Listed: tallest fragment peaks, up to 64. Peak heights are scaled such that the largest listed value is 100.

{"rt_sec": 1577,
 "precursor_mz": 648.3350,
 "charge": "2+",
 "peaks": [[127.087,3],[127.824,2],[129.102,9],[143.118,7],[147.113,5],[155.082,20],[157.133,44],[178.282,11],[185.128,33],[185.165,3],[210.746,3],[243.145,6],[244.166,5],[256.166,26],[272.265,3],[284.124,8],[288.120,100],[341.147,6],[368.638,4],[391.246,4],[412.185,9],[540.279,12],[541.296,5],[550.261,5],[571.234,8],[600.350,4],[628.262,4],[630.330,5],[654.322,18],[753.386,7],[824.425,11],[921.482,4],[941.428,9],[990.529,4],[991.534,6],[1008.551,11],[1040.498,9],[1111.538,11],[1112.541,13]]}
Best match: AIAVNKAGPGEPGD
Confidence: 90%
Other candidates: none in contention
Elemental formula: C55H90N16O20; Precursor error: +2.9 ppm; Share of listed intensity explained: 70%; Termini: one end was not made by the enzyme; Residues the ladder does not order: A1-I2, N5-A7, P9-E11, P12-D14
Fragment ions:
288.120: y3
157.133: a2
185.128: b2
256.166: b3
155.082: internal GP
1112.541: y12 M+1
1008.551: b11
1111.538: y12
941.428: y10
1040.498: y11
284.124: internal PGE
571.234: y6
341.147: internal GPGE
243.145: internal NK
991.534: b11-17
990.529: b11-18
628.262: y7
127.087: internal GP-28

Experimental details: Conditions of this sample: organism: Pseudodiploria strigosa; material: coral nubbin (tissue with skeleton). Protein cleavage by trypsin. Acquisition instrument: Orbitrap Fusion Lumos.